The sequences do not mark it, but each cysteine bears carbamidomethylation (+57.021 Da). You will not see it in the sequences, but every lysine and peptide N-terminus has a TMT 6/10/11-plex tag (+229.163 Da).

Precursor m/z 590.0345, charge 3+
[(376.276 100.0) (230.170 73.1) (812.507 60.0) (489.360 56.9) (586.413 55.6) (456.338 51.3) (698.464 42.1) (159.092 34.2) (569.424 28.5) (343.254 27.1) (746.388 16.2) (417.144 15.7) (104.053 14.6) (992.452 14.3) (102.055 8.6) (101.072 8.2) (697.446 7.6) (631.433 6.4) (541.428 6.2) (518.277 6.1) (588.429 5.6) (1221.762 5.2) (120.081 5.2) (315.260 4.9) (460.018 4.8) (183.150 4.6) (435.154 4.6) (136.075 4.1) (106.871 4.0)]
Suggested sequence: LIIENIEQPIK, probability 60%; or LIIENIEQPLK, probability 40%
I/L variants: identical fragment masses.
Neutral mass: 1767.082 Da
Peak annotations for the leading candidate: immonium Q (101.072), immonium E (102.055), tag ion (230.170), a1 (315.260), b1 (343.254), y1 (376.276), b2 (456.338), y2 (489.360), a3 (541.428), b3 (569.424), y3 (586.413), y4-NH3 (697.446), b4 (698.464), b5 (812.507)

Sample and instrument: Sampled organism(s): Danio rerio. Zebrafish were exposed for 21 days to the aromatase inhibitor fadrozole at 0, 0.1, 1 and 10 µg/L in a fish short-term reproduction assay to link aromatase inhibition with reproductive effects. Liver and gonad proteomes of each sex were quantified by TMT-6plex, with the dose groups and replicates pooled into one multiplexed run per tissue. Sample details: material: testis; time: 21 days exposure. Digestion: trypsin. Spectrometer: Q Exactive.